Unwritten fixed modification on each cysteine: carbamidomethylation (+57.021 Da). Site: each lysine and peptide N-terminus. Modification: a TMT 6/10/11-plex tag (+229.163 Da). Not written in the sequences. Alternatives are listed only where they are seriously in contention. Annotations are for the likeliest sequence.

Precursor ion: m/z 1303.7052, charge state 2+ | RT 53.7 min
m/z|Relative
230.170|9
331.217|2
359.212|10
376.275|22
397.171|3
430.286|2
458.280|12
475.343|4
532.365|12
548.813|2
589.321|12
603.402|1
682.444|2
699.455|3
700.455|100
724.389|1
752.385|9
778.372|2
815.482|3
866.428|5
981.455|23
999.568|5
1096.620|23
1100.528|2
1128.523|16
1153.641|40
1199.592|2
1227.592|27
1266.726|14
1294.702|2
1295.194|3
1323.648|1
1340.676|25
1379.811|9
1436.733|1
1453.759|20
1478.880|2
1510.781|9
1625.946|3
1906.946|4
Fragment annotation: 230.17 = whole tag; 331.22 = a1; 359.21 = b1; 376.28 = y1; 397.17 = int(PPSD); 430.29 = a2; 458.28 = b2; 475.34 = y2; 532.37 = y3; 589.32 = b3; 603.40 = y4; 700.46 = y5; 724.39 = a4; 752.39 = b4; 815.48 = y6; 866.43 = b5; 981.46 = b6; 999.57 = y8; 1096.62 = y9; 1100.53 = a7; 1128.52 = b7; 1153.64 = y10; 1199.59 = a8; 1227.59 = b8; 1266.73 = y11; 1294.70 = p-H2O++; 1295.19 = p-NH3++; 1323.65 = b9-NH3; 1340.68 = b9; 1379.81 = y12; 1436.73 = b10-NH3; 1453.76 = b10; 1478.88 = y13; 1510.78 = b11; 1625.95 = y14; 1906.95 = b15
Suggested sequence: EVMYNDFVIIGPPSDPAGVK, firm
Modifications: only the fixed ones
Chemical formula: C114[13C]8H190N24[15N]2O34S
Explained intensity: 98%
Measured neutral mass: 2605.396 Da

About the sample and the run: Sample organism: Oceanidesulfovibrio marinus. Sample details: run type: fraction series; strain: CS1; material: cells. The proteins had been digested by trypsin. The spectra come from Q Exactive Plus, and fragmentation was by HCD.